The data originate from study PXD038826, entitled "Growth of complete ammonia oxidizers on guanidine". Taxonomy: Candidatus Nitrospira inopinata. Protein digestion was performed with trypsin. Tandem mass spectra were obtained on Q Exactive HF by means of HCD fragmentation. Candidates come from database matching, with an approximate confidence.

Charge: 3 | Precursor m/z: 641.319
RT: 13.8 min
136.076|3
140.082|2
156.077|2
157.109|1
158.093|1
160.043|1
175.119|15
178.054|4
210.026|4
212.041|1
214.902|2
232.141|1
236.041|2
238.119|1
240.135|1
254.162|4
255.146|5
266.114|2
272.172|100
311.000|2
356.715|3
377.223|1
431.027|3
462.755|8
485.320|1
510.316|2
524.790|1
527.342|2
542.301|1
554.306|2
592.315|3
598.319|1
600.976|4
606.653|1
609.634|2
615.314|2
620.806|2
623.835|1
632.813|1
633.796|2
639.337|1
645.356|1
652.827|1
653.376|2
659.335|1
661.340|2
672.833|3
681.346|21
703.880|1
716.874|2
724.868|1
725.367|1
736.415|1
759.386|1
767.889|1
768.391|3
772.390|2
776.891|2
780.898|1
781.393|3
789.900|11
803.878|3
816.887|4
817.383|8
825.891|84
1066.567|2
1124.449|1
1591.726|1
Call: RITRPETGTAYDSSDPR
Confidence: confident, 99%
Molecular formula: C79H128N26O30; Backbone bonds with an ion: 8 of 16; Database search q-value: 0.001; Measured neutral mass: 1920.935 Da; Stretches of unproven order: R1-R4, P5-E6, T7-A10, S14-D15
Annotated peaks: 272.172 = y2, 825.891 = b15 2+, 681.346 = b12 2+, 175.119 = y1, 817.383 = b15-NH3 2+, 255.146 = y2-NH3, 816.887 = b15-H2O 2+, 254.162 = y2-H2O, 672.833 = b12-NH3 2+, 136.076 = imm. Y, 1066.567 = b10-NH3, 510.316 = b4-NH3, 615.314 = b11-NH3 2+, 527.342 = b4, 157.109 = y1-H2O, 377.223 = b6 2+, 158.093 = y1-NH3, 623.835 = b11 2+, 542.301 = b10 2+, 725.367 = b13 2+ M+1, 736.415 = b6-NH3, 724.868 = b13 2+